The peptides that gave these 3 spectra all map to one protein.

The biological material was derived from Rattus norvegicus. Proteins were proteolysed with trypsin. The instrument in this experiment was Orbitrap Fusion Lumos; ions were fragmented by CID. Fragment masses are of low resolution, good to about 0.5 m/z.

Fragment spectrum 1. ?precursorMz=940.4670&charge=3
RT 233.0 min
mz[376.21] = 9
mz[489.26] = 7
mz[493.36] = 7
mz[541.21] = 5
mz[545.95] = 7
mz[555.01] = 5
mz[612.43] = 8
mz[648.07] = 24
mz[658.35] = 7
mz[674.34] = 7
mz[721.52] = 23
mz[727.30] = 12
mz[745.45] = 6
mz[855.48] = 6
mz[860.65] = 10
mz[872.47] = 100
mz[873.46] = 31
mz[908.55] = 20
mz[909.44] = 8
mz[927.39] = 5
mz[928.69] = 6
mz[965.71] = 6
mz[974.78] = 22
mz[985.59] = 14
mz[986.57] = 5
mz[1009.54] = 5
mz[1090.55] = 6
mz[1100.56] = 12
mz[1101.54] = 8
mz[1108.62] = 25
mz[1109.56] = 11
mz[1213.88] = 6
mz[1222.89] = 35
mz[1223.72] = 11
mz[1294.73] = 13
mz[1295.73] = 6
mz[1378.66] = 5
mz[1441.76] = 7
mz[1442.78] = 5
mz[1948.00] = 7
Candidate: (tmt)-IDSLSYTVDAFDYDLPTGQISNR
Conf.: 99%
Also possible: none found
Assignments: 872.47 y8+; 1222.89 b20++; 873.46 y8+ isotope; 1108.62 b8+; 648.07 b10++; 721.52 b11++; 974.78 b15++; 908.55 b6+; 985.59 y9+; 1294.73 b10+; 727.30 b5-H2O+; 1100.56 y10+; 1109.56 b8+ isotope; 860.65 b13++; 376.21 y3+; 909.44 b6+ isotope; 1101.54 y10+ isotope; 612.43 b9++; 658.35 b4+; 674.34 y6+; 489.26 y4+; 493.36 y9++; 1441.76 b11+; 1948.00 b15+; 1090.55 b8-H2O+; 965.71 b15-H2O++; 1295.73 b10+ isotope; 745.45 b5+; 855.48 y8-NH3+; 1378.66 y12+; 1009.54 b7+; 1442.78 b11+ isotope; 555.01 b8++; 986.57 y9+ isotope

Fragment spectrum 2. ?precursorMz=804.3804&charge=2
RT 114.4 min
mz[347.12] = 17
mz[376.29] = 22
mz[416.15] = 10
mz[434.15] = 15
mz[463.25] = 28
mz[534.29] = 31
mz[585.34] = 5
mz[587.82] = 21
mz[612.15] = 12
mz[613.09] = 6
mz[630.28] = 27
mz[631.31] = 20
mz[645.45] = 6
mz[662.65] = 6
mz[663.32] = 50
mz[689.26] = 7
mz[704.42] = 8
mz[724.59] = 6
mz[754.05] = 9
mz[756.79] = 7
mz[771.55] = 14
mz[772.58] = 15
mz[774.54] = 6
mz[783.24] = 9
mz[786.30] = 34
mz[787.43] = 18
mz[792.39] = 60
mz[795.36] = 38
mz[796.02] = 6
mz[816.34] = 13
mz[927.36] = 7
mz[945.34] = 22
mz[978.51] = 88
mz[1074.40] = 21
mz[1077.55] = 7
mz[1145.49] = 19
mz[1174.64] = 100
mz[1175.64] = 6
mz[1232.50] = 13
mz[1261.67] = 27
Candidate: C(cam)GESPVWEEASK(tmt)
Conf.: 99%
Also possible: none found
Assignments: 1174.64 y8+; 978.51 y6+; 792.39 y5+; 663.32 y4+; 795.36 precursor-H2O++; 534.29 y3+; 463.25 y2+; 1261.67 y9+; 630.28 b6+; 945.34 b8+; 376.29 y1+; 1074.40 b9+; 587.82 y8++; 1145.49 b10+; 347.12 b3+; 434.15 b4+; 816.34 b7+; 1232.50 b11+; 416.15 b4-H2O+; 927.36 b8-H2O+; 1077.55 y7+; 724.59 y11++; 774.54 y5-H2O+; 1175.64 y8+ isotope; 645.45 y4-H2O+

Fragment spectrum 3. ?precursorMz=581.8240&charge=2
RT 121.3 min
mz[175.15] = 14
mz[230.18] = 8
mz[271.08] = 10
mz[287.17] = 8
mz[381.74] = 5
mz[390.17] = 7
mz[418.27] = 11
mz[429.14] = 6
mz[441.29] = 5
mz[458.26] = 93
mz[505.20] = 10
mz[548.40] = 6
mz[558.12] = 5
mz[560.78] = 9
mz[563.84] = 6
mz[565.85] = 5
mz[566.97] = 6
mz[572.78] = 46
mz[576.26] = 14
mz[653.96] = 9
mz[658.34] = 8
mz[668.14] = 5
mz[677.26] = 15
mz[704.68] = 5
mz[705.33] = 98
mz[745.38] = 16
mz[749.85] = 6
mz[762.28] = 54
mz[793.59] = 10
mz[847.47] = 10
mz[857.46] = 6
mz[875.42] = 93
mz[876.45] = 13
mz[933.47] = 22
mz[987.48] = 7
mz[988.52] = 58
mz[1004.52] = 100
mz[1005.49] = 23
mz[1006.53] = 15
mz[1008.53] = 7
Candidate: (tmt)-GMSAEGLLR
Conf.: 99%
Also possible: none found
Assignments: 705.33 b5+; 875.42 b7+; 458.26 y4+; 988.52 b8+; 762.28 b6+; 572.78 precursor-H2O++; 745.38 y7+; 175.15 y1+; 576.26 b4+; 876.45 y8+; 418.27 b2+; 847.47 a7+; 271.08 y2-NH3+; 505.20 b3+; 287.17 b1+; 658.34 y6+; 390.17 a2+; 857.46 b7-H2O+; 558.12 b4-H2O+; 441.29 y4-NH3+

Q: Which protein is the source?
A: Regucalcin (Rgn, Q03336).

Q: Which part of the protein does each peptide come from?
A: CGESPVWEEASK (16-27), IDSLSYTVDAFDYDLPTGQISNR (168-190), GMSAEGLLR (266-274).

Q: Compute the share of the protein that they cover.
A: Coverage 15% (44/299 residues).